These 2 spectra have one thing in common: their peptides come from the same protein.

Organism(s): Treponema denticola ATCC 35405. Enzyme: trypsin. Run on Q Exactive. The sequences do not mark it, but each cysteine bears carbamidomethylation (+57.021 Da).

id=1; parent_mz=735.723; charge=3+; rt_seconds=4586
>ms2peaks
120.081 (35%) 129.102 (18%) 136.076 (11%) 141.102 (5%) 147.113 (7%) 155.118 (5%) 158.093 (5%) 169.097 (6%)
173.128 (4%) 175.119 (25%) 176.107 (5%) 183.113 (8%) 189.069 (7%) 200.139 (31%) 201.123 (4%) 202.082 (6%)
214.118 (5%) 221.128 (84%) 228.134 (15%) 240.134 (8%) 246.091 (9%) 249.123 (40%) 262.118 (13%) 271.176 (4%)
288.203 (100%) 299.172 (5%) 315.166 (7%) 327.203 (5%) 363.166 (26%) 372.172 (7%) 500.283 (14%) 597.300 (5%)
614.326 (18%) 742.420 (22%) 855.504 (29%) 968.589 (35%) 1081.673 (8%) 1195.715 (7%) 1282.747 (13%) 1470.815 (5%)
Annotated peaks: 175.119: y1 | 288.203: y2 | 500.283: y4 | 614.326: y5 | 742.420: y6 | 855.504: y7 | 968.589: y8 | 1081.673: y9 | 1195.715: y10 | 1282.747: y11 | 1470.815: y13 | 249.123: b2 | 363.166: b3 | 158.093: y1-NH3 | 271.176: y2-NH3 | 597.300: y5-NH3 | 221.128: a2 | 189.069: int(GM) | 200.139: int(NI-CO) | 202.082: int(SN) | 228.134: int(NI) | 246.091: int(GMG) | 262.118: int(FN) | 299.172: int(NIA) | 315.166: int(SNI) | 120.081: immonium F
Candidates:
1. TFNIAGMGMSNIIIKNPDIR, 0.99

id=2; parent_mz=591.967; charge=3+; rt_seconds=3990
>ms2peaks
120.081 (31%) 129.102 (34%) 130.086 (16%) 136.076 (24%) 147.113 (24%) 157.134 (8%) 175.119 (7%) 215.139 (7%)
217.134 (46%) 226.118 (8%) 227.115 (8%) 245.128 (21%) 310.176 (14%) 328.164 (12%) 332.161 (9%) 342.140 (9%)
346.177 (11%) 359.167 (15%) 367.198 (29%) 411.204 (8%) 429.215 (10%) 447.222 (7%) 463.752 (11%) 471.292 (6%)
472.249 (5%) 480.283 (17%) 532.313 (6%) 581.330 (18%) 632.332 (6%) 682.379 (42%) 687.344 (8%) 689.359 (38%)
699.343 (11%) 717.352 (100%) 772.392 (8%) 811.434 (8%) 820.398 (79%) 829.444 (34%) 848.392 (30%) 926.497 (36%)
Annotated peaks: 147.113: y1 | 310.176: y2 | 367.198: y3 | 480.283: y4 | 581.330: y5 | 682.379: y6 | 829.444: y7 | 926.497: y8 | 463.752: y8++ | 359.167: b3 | 472.249: b4 | 717.352: b7 | 848.392: b8 | 129.102: y1-H2O | 130.086: y1-NH3 | 811.434: y7-H2O | 227.115: b2-NH3 | 342.140: b3-NH3 | 699.343: b7-H2O | 689.359: a7 | 820.398: a8 | 215.139: int(IT) | 217.134: int(PF-CO) | 245.128: int(PF) | 328.164: int(PFT-H2O) | 346.177: int(PFT) | 447.222: int(PFTT) | 120.081: immonium F | 136.076: immonium Y
Candidates:
1. SRDITSGMPFTTLGYK, 0.99

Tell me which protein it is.
cysteine-S-conjugate beta-lyase (TDE_1669, Q73M41).

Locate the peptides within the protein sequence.
TFNIAGMGMSNIIIKNPDIR (239-258), SRDITSGMPFTTLGYK (264-279).

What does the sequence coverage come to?
covered=36; length=397 residues; coverage=9%